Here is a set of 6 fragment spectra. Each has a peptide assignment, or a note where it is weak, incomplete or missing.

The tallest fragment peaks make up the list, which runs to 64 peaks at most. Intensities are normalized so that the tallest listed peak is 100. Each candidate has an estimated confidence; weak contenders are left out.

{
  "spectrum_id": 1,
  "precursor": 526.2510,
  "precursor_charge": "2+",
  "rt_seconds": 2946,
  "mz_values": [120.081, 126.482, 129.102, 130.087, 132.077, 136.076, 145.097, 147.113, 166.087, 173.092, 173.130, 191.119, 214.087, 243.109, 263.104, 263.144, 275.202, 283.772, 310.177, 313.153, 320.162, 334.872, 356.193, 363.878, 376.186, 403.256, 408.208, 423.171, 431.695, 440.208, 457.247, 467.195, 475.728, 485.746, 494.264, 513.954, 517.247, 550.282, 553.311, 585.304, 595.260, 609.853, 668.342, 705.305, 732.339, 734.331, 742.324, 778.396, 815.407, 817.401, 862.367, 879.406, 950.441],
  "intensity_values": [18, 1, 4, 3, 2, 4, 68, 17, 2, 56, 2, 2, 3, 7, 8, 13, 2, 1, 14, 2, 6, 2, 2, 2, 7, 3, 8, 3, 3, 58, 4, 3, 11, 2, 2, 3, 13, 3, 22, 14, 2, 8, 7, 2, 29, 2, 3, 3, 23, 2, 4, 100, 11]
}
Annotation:
mz,ion
147.113,y1 +K
310.177,y2 +Y
457.247,y3 +F
585.304,y4 +Q
732.339,y5 +M[Oxidation]
879.406,y6 +F
440.208,y6^2
950.441,y7 +A
475.728,y7^2
173.092,b2 +TA
320.162,b3 +F
467.195,b4 +M[Oxidation]
595.260,b5 +Q
742.324,b6 +F
129.102,y1-H2O
130.087,y1-NH3
668.342,y5-CH4SO
815.407,y6-CH4SO
408.208,y6-CH4SO^2
431.695,y6-NH3^2
145.097,a2
517.247,precursor-H2O^2
423.171,internal FM[Oxidation]Q
120.081,imm F
136.076,imm Y
What it could be:
1. TAFM[Oxidation]QFYK: near certain
Formula: C50H70N10O13S; Calculated mass: 1050.4845 Da; Precursor mass error: +2.8 ppm; Bonds covered: 7 of 7; Organism: Homo sapiens

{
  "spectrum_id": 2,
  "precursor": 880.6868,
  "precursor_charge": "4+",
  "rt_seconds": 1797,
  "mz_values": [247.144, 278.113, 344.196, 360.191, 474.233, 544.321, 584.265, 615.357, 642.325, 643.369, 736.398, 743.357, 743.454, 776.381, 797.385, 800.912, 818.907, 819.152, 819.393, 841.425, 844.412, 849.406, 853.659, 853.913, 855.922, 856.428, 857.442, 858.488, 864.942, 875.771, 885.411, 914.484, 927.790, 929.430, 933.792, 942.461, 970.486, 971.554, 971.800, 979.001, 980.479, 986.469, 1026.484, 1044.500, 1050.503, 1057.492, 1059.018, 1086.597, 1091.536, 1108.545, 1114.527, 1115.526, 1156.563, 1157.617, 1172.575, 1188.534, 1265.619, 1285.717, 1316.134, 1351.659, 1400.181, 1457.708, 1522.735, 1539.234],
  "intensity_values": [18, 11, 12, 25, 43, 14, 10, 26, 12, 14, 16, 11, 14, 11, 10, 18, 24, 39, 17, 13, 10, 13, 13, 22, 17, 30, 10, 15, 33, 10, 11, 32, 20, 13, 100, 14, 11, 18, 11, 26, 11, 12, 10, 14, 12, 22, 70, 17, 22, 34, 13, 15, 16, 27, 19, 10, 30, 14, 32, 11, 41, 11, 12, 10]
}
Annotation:
mz,ion
544.321,y5
615.357,y6 +A
743.454,y7 +K
858.488,y8 +D
971.554,y9 +I
1086.597,y10 +D
1157.617,y11 +A
1285.717,y12 +K
643.369,y12^2
736.398,y14^2 +AD
800.912,y15^2 +E
864.942,y16^2 +Q
914.484,y17^2 +V
979.001,y18^2 +E
1059.018,y19^2 +C[Carbamidomethyl]
1108.545,y20^2 +V
1172.575,y21^2 +Q
1265.619,y23^2 +GE
1316.134,y24^2 +T
1351.659,y25^2 +A
1400.181,y26^2 +P
933.792,y26^3
971.800,y27^3 +N
1091.536,y30^3 +PVY
818.907,y30^4
247.144,b2 +VF
344.196,b3 +P
1115.526,b31^3
856.428,y16-NH3^2
970.486,y18-NH3^2
1050.503,y19-NH3^2
278.113,internal YN
360.191,internal PVY
474.233,internal PVYN
584.265,internal PATGEQ
642.325,internal PVYNPA
819.152,y30^4+i
What it could be:
1. VFPVYNPATGEQVC[Carbamidomethyl]EVQEADKADIDKAVQAAR isolated at M+1: likely
2. VFPVYN[Deamidated]PATGEQVC[Carbamidomethyl]EVQEADKADIDKAVQAAR: long shot
Either deamidation, or the instrument picked a heavier isotope.
Organism: Homo sapiens

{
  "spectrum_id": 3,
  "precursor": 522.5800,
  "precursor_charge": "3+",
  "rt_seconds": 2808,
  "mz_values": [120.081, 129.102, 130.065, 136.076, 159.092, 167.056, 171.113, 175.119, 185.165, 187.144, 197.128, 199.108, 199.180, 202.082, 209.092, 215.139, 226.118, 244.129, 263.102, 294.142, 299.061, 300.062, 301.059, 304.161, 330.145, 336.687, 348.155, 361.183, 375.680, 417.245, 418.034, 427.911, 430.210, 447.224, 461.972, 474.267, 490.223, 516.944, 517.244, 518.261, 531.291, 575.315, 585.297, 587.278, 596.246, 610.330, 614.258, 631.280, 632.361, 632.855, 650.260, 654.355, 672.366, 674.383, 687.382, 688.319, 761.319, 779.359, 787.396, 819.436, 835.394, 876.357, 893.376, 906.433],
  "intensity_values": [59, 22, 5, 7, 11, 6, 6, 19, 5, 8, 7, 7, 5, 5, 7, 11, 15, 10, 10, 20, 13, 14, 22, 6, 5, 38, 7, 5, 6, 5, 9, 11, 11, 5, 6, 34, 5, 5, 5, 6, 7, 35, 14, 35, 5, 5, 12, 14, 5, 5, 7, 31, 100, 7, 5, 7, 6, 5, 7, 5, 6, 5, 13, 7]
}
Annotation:
mz,ion
175.119,y1 +R
304.161,y2 +E
417.245,y3 +L
474.267,y4 +G
575.315,y5 +T
672.366,y6 +P
336.687,y6^2
787.396,y7 +D
244.129,b2 +DK
430.210,b3 +W
517.244,b4 +S
631.280,b5 +N
893.376,b7 +FD
654.355,y6-H2O
226.118,b2-H2O
614.258,b5-NH3
761.319,b6-NH3
876.357,b7-NH3
171.113,internal GL
199.108,internal PT
202.082,internal SN
263.102,internal FD
120.081,imm F
159.092,imm W
What it could be:
1. DKWSNFDPTGLER isolated at M+1: likely
2. DKWSN[Deamidated]FDPTGLER: long shot
Either deamidation, or the instrument picked a heavier isotope.

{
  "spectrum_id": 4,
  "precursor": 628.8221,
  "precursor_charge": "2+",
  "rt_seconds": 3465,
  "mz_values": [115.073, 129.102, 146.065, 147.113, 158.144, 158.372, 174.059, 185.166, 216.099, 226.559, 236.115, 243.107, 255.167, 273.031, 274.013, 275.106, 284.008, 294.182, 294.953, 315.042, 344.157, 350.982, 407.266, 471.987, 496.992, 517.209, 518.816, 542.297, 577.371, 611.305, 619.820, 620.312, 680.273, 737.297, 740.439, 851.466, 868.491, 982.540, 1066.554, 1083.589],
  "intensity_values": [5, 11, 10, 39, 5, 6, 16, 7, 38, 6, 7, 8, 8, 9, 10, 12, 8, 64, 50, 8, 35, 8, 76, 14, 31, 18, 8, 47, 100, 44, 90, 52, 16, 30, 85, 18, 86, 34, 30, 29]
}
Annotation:
mz,ion
147.113,y1 +K
294.182,y2 +F
407.266,y3 +L
577.371,y5 +GI
740.439,y6 +Y
868.491,y7 +Q
982.540,y8 +N
1083.589,y9 +T
542.297,y9^2
174.059,b1 +[Acetyl]-M
275.106,b2 +T
517.209,b4 +NQ
680.273,b5 +Y
737.297,b6 +G
129.102,y1-H2O
851.466,y7-NH3
1066.554,y9-NH3
146.065,a1
619.820,precursor-H2O^2
620.312,precursor-NH3^2
216.099,internal TN
243.107,internal NQ
344.157,internal TNQ
What it could be:
1. [Acetyl]-MTNQYGILFK: near certain
Formula: C58H89N13O16S; Calculated mass: 1255.6271 Da; Precursor mass error: +2.0 ppm; Bonds covered: 9 of 9; Organism: Homo sapiens

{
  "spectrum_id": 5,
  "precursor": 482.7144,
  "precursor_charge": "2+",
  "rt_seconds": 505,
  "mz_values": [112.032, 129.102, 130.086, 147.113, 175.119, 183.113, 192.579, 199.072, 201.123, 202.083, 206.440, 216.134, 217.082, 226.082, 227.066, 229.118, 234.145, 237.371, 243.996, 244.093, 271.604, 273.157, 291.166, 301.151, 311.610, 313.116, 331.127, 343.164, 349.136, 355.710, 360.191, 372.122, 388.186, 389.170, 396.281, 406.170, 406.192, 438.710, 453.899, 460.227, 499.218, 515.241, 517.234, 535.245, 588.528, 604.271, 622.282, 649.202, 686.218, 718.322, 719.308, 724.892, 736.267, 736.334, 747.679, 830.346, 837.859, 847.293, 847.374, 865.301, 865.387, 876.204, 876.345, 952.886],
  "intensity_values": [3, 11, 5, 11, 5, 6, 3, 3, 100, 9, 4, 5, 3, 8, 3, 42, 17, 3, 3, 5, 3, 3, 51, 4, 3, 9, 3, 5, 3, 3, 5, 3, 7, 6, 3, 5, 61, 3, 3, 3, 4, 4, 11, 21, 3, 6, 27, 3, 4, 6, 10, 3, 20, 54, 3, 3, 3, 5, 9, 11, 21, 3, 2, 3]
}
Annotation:
mz,ion
147.113,y1 +K
234.145,y2 +S
291.166,y3 +G
406.192,y4 +N[Deamidated]
229.118,b2 +VE
343.164,b3 +N
129.102,y1-H2O
130.086,y1-NH3
216.134,y2-H2O
273.157,y3-H2O
388.186,y4-H2O
389.170,y4-NH3
201.123,a2
199.072,internal SE-H2O
202.083,internal NS
217.082,internal SE
226.082,internal EN-H2O
244.093,internal EN
313.116,internal ENS-H2O
331.127,internal ENS
What it could be:
1. VENSEN[Deamidated]GSK: near certain
Formula: C37H61N11O19; Calculated mass: 963.4145 Da; Precursor mass error: -0.3 ppm; Bonds covered: 6 of 8; Organism: Homo sapiens

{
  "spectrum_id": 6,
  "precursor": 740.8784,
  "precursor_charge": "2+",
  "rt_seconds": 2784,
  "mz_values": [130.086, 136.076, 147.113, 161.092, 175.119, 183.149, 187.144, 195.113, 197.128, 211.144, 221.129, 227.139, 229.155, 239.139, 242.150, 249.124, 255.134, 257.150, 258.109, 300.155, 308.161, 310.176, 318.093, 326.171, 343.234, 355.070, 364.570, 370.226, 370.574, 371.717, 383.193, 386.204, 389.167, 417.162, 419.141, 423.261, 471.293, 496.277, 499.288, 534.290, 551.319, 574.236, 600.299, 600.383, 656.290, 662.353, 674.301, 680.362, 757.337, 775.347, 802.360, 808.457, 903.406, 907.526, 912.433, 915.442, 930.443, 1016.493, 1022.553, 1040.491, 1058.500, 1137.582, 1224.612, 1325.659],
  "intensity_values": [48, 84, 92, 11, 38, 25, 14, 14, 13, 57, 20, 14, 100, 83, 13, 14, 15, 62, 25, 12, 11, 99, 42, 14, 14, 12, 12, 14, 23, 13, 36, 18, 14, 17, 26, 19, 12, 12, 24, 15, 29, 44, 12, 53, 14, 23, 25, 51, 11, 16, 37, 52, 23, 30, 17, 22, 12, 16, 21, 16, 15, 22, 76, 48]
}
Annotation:
mz,ion
147.113,y1 +K
310.176,y2 +Y
423.261,y3 +I
551.319,y4 +Q
680.362,y5 +E
808.457,y6 +K
907.526,y7 +V
1022.553,y8 +D
1137.582,y9 +D
1224.612,y10 +S
1325.659,y11 +T
257.150,b2 +[Acetyl]-LT
574.236,b5 +SDD
930.443,b8 +VKE
1058.500,b9 +Q
130.086,y1-NH3
534.290,y4-NH3
662.353,y5-H2O
239.139,b2-H2O
326.171,b3-H2O
912.433,b8-H2O
1040.491,b9-H2O
229.155,a2
242.150,internal QI
258.109,internal EQ
318.093,internal SDD
386.204,internal KEQ
417.162,internal SDDV
419.141,internal TSDD
499.288,internal KEQI
136.076,imm Y
What it could be:
1. [Acetyl]-LTSDDVKEQIYK: near certain
Formula: C65H105N15O24; Calculated mass: 1479.7457 Da; Precursor mass error: -2.3 ppm; Bonds covered: 11 of 11; Organism: Homo sapiens

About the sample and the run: Sample: Homo sapiens. Protein cleavage by trypsin. Fragment ions were generated by HCD.